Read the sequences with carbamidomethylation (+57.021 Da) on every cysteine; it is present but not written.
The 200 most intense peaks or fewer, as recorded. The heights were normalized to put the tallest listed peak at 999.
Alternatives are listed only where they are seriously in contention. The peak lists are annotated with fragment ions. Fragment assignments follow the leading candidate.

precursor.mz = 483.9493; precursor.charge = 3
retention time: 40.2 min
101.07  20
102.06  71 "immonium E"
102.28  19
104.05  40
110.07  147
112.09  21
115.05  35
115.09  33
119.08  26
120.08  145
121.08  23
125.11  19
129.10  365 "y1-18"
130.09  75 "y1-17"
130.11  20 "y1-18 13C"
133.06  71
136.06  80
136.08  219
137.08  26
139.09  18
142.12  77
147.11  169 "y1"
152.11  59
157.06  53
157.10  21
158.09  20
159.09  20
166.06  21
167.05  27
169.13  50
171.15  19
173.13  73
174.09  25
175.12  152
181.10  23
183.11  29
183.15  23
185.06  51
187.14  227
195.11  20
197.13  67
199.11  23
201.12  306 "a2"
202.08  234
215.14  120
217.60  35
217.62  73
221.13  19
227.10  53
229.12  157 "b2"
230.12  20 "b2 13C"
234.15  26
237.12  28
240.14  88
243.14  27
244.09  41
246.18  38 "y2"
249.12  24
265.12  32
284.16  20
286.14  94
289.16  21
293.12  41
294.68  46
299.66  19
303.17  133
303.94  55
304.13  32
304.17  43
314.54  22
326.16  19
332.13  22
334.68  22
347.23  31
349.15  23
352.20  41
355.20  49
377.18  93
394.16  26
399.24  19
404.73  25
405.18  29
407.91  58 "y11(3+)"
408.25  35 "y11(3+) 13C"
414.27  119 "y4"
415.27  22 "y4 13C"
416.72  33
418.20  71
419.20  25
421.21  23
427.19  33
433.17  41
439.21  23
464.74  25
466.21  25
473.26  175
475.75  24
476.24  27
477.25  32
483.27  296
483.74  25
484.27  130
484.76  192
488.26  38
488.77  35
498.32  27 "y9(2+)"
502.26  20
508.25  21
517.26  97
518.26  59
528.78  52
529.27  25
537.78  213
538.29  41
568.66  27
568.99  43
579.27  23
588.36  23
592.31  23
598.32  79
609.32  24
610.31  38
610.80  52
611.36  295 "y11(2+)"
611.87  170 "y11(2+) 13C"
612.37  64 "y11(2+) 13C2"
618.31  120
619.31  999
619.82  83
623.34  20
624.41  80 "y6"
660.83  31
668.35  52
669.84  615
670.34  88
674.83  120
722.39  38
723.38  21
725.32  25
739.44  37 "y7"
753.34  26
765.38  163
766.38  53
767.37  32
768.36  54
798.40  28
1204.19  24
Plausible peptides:
#1 VEPEKKDPLPAVK, secure, 99%
Modified residues: none; Error: +1.5 ppm; Share of listed intensity explained: 20%; Bond coverage: 7 of 12; Source protein: Ensconsin (Map7, O88735); Observed mass: 1448.826 Da

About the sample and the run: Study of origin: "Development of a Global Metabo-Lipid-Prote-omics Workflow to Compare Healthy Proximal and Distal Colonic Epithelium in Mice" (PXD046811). Biological source: Mus musculus. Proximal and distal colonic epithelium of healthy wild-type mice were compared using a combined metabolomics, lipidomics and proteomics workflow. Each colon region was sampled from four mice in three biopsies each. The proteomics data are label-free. Recorded for this sample: genotype: wild type; health: healthy. The protease here was trypsin. Peptides were fragmented with HCD and the spectra were recorded on Q Exactive HF-X.